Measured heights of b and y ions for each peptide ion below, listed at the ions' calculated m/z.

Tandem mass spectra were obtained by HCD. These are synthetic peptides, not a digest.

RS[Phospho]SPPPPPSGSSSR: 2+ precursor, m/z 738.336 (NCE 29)
    175.119 = 13 (y(1))
    324.107 = 37 (b(2))
    411.139 = 26 (b(3))
    493.237 = 3 (y(5))
    508.192 = 6 (b(4))
    533.270 = 4 (y(11)²⁺)
    677.321 = 5 (y(7))
    702.297 = 2 (b(6))
    774.374 = 9 (y(8))
    871.427 = 12 (y(9))
    968.480 = 13 (y(10))
    1065.532 = 100 (y(11))
    1152.564 = 33 (y(12))

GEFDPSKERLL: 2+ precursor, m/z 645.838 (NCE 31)
    187.071 = 24 (b(2))
    334.140 = 6 (b(3))
    373.232 = 2 (y(6)²⁺)
    401.287 = 5 (y(3))
    421.758 = 72 (y(7)²⁺)
    449.167 = 7 (b(4))
    479.272 = 13 (y(8)²⁺)
    523.749 = 7 (b(9)²⁺)
    530.330 = 9 (y(4))
    546.219 = 1 (b(5))
    552.806 = 22 (y(9)²⁺)
    580.291 = 3 (b(10)²⁺)
    617.327 = 3 (y(10)²⁺)
    658.425 = 9 (y(5))
    745.457 = 16 (y(6))
    842.509 = 100 (y(7))
    957.536 = 14 (y(8))
    1104.605 = 9 (y(9))

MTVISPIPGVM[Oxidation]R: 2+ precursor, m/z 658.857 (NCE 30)
    175.119 = 3 (y(1))
    233.095 = 22 (b(2))
    332.164 = 36 (b(3))
    393.221 = 6 (y(7)²⁺)
    436.737 = 9 (y(8)²⁺)
    445.248 = 9 (b(4))
    493.279 = 2 (y(9)²⁺)
    532.280 = 9 (b(5))
    575.297 = 44 (y(5))
    629.333 = 2 (b(6))
    688.381 = 3 (y(6))
    785.434 = 100 (y(7))
    872.466 = 99 (y(8))
    985.550 = 37 (y(9))
    1084.618 = 8 (y(10))
    1185.666 = 2 (y(11))

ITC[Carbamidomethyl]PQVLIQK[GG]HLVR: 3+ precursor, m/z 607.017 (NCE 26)
    175.119 = 5 (y(1))
    215.139 = 12 (b(2))
    274.187 = 2 (y(2))
    375.170 = 3 (b(3))
    387.271 = 3 (y(3))
    504.309 = 2 (y(7)²⁺)
    524.330 = 4 (y(4))
    560.851 = 4 (y(8)²⁺)
    610.385 = 3 (y(9)²⁺)
    674.415 = 5 (y(10)²⁺)
    722.941 = 100 (y(11)²⁺)
    766.468 = 4 (y(5))
    802.956 = 52 (y(12)²⁺)
    853.480 = 28 (y(13)²⁺)
    894.527 = 6 (y(6))
    1007.611 = 5 (y(7))
    1120.695 = 5 (y(8))
    1219.763 = 3 (y(9))